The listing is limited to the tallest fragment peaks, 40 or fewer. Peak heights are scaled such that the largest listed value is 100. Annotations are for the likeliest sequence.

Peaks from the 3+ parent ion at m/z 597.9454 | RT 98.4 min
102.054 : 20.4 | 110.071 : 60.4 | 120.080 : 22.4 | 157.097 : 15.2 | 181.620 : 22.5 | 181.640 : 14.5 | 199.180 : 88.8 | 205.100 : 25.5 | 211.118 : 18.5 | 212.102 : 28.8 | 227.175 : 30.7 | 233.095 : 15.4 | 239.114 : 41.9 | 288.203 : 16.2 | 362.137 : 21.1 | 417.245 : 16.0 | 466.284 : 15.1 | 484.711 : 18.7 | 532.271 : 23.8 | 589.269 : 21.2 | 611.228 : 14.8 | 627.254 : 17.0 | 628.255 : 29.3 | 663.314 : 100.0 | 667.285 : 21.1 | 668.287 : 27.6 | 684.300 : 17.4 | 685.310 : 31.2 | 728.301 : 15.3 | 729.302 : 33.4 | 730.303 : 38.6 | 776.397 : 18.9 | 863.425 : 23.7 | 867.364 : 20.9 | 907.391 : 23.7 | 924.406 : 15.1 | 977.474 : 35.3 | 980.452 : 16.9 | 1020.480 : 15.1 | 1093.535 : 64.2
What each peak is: 288.203 [y2], 417.245 [y3], 532.271 [y4], 663.314 [y5], 776.397 [y6], 863.425 [y7], 977.474 [y8], 233.095 [b2], 362.137 [b3], 589.269 [b5], 205.100 [a2], 102.054 [Imm-E]
What it could be:
#1 TMEINPENSIMDELR, high, 99%
Mods: none; Backbone bonds with an ion: 10 of 14; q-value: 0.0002; Observed mass: 1790.814 Da; Residues the ladder does not order: T1-M2, I4-N5, P6-E7, L14-R15

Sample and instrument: Material from Arabidopsis thaliana was analysed. Sample details: genotype: DCS2 overexpression (YFP tag); treatment: immunoprecipitation bait DCS2 (YFP tag). Digestion of the proteins employed trypsin. MS2 spectra: HCD, acquired on Orbitrap Fusion.